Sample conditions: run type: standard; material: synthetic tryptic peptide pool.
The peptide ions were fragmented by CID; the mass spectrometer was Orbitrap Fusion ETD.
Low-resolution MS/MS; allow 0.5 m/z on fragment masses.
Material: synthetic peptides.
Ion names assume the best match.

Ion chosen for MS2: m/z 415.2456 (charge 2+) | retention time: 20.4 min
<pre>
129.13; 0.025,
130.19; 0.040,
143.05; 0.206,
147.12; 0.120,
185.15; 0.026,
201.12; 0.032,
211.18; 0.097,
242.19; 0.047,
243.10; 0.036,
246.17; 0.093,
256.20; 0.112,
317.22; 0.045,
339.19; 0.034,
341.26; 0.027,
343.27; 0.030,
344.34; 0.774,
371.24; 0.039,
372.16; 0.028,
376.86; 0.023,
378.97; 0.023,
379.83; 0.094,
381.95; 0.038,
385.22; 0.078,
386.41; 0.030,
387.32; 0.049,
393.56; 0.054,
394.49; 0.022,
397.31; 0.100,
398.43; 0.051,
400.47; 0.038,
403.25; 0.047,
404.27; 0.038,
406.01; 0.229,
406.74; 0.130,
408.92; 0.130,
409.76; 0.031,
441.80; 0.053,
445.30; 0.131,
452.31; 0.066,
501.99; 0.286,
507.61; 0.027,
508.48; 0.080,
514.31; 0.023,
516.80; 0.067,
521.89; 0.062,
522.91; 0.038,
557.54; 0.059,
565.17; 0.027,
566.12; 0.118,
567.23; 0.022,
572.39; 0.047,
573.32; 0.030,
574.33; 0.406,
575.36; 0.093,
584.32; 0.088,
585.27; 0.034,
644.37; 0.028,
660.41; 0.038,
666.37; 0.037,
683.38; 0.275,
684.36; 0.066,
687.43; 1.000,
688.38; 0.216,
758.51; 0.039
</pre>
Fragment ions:
ion	m/z
y1-H2O	129.13
y1-NH3	130.19
b2	143.05
y1	147.12
y2	246.17
b3	256.20
y3	317.22
y6 2+	344.34
y7 2+	379.83
b4	385.22
y4	445.30
y5	574.33
y5 isotope	575.36
b6	584.32
b6 isotope	585.27
b7-NH3	666.37
b7	683.38
b7 isotope	684.36
y6	687.43
y6 isotope	688.38
y7	758.51
Interpretation: AALEQAVK
Conf.: very high
Calculated monoisotopic mass: 828.4705 Da; Precursor mass error: +7.4 ppm; Backbone bonds with an ion: 7 of 7; Specificity: one end was not made by the enzyme